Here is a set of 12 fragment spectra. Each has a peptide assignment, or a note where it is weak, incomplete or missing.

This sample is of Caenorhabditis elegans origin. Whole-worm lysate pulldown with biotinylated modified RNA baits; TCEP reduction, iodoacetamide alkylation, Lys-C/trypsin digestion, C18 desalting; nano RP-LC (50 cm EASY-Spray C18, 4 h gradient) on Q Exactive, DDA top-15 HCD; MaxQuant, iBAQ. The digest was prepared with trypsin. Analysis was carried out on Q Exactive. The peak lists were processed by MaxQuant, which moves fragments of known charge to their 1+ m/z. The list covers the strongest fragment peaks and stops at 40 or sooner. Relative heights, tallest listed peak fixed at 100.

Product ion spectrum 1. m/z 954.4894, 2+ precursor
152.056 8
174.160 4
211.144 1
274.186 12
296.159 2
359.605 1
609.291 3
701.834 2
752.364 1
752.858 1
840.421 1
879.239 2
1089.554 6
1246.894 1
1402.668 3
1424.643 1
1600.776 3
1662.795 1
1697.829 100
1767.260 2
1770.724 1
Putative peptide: PLPPTPTDGENTLVSDVR - 90%
Molecular formula: C82H134N22O30
Protein's organism: Caenorhabditis elegans
Measured neutral mass: 1906.964 Da
Fragment assignments:
274.186  y2
1089.554  y10
1402.668  y13
701.834  y13²⁺
752.364  y14²⁺
1600.776  y15
1697.829  y16
211.144  b2
840.421  y16-H2O²⁺
296.159  PPT internal

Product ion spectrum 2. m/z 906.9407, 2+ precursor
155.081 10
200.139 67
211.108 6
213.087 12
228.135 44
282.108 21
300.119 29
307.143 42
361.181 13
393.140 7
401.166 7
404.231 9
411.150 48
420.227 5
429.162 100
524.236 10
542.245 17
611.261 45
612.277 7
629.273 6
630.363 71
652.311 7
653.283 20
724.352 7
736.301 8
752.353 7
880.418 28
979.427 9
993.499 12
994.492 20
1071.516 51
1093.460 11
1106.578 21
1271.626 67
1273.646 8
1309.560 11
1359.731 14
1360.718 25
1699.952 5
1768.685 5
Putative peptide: (+26)-EGSEISIYYDPLIC(cam)K - 90%
Protein's organism: Caenorhabditis elegans
Measured neutral mass: 1811.867 Da
Fragment assignments:
307.143  y2
420.227  y3
630.363  y5
1071.516  y8
1271.626  y10
213.087  b2
300.119  b3
429.162  b4
542.245  b5
629.273  b6
282.108  b3-H2O
411.150  b4-H2O
524.236  b5-H2O
611.261  b6-H2O
724.352  b7-H2O
401.166  a4

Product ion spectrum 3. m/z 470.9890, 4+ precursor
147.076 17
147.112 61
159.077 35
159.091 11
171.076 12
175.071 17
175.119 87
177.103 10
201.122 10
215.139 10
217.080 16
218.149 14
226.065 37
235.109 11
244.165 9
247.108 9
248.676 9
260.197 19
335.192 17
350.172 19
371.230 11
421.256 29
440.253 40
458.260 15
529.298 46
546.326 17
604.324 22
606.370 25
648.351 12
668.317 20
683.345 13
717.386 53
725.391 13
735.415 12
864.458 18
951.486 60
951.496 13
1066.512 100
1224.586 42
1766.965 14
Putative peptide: KLESAQSADSEEK(cam)FVR - 75%
Measured neutral mass: 1879.927 Da
Fragment assignments:
175.119  y1
421.256  y3
606.370  y4
735.415  y5
864.458  y6
951.486  y7
1066.512  y8
1224.586  y10
371.230  b3
458.260  b4
529.298  b5
668.317  y11-NH3²⁺
440.253  b4-H2O
159.077  SA internal
217.080  ES internal

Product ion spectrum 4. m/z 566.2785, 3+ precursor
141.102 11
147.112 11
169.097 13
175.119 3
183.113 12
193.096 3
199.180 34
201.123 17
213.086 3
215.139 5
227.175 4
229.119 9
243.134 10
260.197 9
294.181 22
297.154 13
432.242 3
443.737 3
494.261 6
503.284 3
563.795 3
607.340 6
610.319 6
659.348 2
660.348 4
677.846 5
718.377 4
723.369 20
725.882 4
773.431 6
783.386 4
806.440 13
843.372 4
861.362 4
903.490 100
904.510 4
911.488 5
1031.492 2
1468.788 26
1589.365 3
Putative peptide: MN(deam)ERELSLGYAGDLK - 90%
Molecular formula: C72H117N19O26S
Protein's organism: Caenorhabditis elegans
Measured neutral mass: 1695.814 Da
Fragment assignments:
147.112  y1
260.197  y2
432.242  y4
503.284  y5
723.369  y7
725.882  y13²⁺
783.386  y14²⁺
861.362  b7
1031.492  b9
843.372  b7-H2O

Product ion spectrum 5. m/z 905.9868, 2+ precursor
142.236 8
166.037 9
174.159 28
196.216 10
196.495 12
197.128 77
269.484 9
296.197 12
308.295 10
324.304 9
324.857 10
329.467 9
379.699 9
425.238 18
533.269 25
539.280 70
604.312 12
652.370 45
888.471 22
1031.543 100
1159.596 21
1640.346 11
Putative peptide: (+26)-IGVENLQGSGLIAGETAR - 40%
Measured neutral mass: 1809.959 Da
Fragment assignments:
533.269  y5
604.312  y6
1031.543  y11
1159.596  y12
197.128  b2
296.197  b3
425.238  b4
539.280  b5
652.370  b6

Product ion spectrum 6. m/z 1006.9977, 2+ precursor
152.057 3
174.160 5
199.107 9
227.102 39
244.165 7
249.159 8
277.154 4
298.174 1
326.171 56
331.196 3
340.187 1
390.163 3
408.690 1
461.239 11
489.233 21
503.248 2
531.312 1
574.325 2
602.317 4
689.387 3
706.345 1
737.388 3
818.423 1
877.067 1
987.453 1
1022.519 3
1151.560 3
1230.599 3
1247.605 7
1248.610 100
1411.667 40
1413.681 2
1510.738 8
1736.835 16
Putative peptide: YLPEVYPEGFQ(deam)GTSLSPK - 99%
Molecular formula: C94H137N19O30
Protein's organism: Caenorhabditis elegans
Measured neutral mass: 2011.981 Da
Fragment assignments:
244.165  y2
331.196  y3
531.312  y5
689.387  y7
818.423  y8
1022.519  y10
1151.560  y11
1248.610  y12
1411.667  y13
706.345  y13²⁺
1510.738  y14
1736.835  y16
277.154  b2
503.248  b4
602.317  b5
1230.599  y12-H2O
249.159  a2
574.325  a5
199.107  PE-CO internal
227.102  PE internal
298.174  LSP internal
326.171  PEV internal
340.187  LPE internal
390.163  YPE internal
489.233  PEVY internal

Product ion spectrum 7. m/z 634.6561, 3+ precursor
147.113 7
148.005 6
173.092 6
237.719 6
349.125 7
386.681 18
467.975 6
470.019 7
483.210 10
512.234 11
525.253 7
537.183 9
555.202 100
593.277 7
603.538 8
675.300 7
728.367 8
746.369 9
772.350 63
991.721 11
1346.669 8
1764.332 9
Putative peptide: GPIYIDSITAVPYN(deam)SYK - 85%
Molecular formula: C89H132N18O28
Protein's organism: Caenorhabditis elegans
Measured neutral mass: 1900.946 Da
Fragment assignments:
147.113  y1
512.234  y4
675.300  y5
772.350  y6
386.681  y6²⁺
746.369  b7
728.367  b7-H2O

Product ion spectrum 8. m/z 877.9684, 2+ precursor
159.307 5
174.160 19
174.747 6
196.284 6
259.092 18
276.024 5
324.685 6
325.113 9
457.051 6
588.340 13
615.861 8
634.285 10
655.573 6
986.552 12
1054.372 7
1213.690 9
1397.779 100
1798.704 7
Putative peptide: EEVPSGGILT(fo)GVGIVSGR - 35%
Measured neutral mass: 1753.922 Da
Fragment assignments:
588.340  y6
986.552  y10
1213.690  y13
1397.779  y15
259.092  b2

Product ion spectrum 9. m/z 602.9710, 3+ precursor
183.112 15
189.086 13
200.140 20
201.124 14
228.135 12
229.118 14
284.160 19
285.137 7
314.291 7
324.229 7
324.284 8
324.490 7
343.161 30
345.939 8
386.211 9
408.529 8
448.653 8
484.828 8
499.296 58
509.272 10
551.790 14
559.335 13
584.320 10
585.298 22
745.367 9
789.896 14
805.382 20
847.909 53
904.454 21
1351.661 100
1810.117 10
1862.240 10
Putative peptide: IDNLSYQTTPN(deam)DLRR - 80%
Measured neutral mass: 1805.891 Da
Fragment assignments:
559.335  y4
386.211  y6²⁺
1351.661  y11
789.896  y13²⁺
229.118  b2
343.161  b3
201.124  a2

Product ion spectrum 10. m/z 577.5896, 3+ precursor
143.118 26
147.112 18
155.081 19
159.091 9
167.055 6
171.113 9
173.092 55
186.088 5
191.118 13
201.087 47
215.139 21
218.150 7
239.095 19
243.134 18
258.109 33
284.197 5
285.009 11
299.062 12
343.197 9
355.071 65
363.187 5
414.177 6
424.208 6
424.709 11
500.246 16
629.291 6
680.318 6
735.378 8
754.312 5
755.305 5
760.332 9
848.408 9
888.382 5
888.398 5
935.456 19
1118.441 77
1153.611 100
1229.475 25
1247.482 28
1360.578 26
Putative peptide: AEGILEN(deam)DQMEHSEK - 95%
Molecular formula: C70H111N19O30S
Protein's organism: Caenorhabditis elegans
Measured neutral mass: 1729.747 Da
Fragment assignments:
147.112  y1
363.187  y3
500.246  y4
629.291  y5
760.332  y6
888.382  y7
1118.441  y9
1247.482  y10
1360.578  y11
201.087  b2
258.109  b3
1229.475  y10-H2O
173.092  a2
143.118  GI-CO internal
171.113  GI internal
215.139  LE-CO internal
243.134  LE internal
284.197  GIL internal

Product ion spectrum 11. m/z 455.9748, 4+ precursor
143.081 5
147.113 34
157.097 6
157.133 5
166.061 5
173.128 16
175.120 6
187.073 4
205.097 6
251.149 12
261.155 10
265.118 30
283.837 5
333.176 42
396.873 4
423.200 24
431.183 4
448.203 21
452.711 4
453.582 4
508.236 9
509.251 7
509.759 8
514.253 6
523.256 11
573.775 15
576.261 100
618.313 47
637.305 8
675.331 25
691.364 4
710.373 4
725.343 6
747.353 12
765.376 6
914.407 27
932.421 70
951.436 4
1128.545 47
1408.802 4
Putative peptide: LHDLH(cam)GDSITVGADGEK - 55%; else (cam)-LHDLHGDSITVGADGEK - 5%
Positional isomers that this scan does not fully resolve.
Measured neutral mass: 1819.870 Da
Fragment assignments (top candidate):
147.113  y1
333.176  y3
448.203  y4
576.261  y6
675.331  y7
251.149  b2
423.200  b7²⁺
932.421  b8
523.256  b9²⁺
573.775  b10²⁺
914.407  b8-H2O
514.253  b9-H2O²⁺
1128.545  b10-H2O
157.097  VG internal

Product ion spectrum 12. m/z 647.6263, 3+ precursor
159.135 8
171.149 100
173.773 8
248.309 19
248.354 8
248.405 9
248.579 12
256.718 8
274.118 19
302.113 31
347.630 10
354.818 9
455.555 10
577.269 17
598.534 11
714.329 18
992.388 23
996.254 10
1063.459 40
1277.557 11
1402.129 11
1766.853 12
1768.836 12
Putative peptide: VVDWYDVSFDHSEWR at M+1 - 90%
Molecular formula: C90H118N22O27
Protein's organism: Caenorhabditis elegans
Measured neutral mass: 1939.857 Da (M+1 peak)
Fragment assignments:
577.269  y4
714.329  y5
1063.459  y8
1277.557  y10
171.149  a2
274.118  DW-CO internal
302.113  DW internal